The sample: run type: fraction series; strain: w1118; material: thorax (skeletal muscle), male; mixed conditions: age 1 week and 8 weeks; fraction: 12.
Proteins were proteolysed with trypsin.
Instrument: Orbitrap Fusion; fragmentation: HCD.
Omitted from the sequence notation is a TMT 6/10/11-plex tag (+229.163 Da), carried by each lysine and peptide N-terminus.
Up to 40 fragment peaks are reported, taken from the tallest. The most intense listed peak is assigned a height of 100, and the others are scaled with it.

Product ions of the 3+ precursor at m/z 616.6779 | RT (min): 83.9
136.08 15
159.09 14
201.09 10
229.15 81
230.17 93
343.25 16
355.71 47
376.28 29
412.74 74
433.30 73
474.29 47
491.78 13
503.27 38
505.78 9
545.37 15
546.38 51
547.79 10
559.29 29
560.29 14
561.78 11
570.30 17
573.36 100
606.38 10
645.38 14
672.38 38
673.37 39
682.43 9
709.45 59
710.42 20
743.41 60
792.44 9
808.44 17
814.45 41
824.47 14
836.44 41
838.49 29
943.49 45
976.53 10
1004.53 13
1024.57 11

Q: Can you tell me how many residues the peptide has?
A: A total of 11 residues.

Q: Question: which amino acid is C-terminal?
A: Lysine, written K.

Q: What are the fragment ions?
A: 376.28 (y1); 433.30 (y2); 546.38 (y3); 709.45 (y4); 838.49 (y5); 1024.57 (y6); 343.25 (b1); 474.29 (b2); 573.36 (b3); 710.42 (b4); 355.71 (b4(2+)); 824.47 (b5); 412.74 (b5(2+)); 505.78 (b6(2+)); 570.30 (b7(2+)); 561.78 (b7-NH3(2+)); 545.37 (a3); 682.43 (a4); 136.08 (immonium Y); 159.09 (immonium W); 230.17 (tag ion)

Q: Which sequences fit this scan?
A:
1. LMVHNWEYLGK (0.99)

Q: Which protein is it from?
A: V-type proton ATPase subunit H (VhaSFD, Q9V3J1), residues 438 to 448.

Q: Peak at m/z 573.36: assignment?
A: m/z 573.36, ion b3, the first 3 residues (LMV), charge 1+.